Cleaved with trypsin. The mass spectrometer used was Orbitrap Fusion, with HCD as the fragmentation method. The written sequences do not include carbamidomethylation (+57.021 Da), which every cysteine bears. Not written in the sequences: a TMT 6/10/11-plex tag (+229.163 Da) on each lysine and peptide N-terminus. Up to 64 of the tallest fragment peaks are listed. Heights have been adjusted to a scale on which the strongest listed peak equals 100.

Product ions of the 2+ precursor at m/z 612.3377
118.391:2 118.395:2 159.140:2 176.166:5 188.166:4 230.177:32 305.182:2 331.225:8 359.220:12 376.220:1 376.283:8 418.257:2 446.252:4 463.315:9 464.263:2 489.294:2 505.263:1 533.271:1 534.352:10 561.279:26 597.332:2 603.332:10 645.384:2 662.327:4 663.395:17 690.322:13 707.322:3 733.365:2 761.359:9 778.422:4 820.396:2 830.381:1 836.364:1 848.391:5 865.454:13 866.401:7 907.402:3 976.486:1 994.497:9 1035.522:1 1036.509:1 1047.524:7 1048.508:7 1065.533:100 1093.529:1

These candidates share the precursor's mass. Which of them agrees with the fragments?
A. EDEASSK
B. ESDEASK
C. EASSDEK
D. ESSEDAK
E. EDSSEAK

Chosen: B (ESDEASK).

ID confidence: 99%
Fragment assignments: a1 at 331.225 | b1 at 359.220 | y1 at 376.283 | a2 at 418.257 | b2 at 446.252 | y2 at 463.315 | y3 at 534.352 | b3 at 561.279 | p-18^2 at 603.332 | y4-18 at 645.384 | a4 at 662.327 | y4 at 663.395 | b4 at 690.322 | a5 at 733.365 | b5 at 761.359 | y5 at 778.422 | a6 at 820.396 | b6-18 at 830.381 | b6 at 848.391 | y6 at 865.454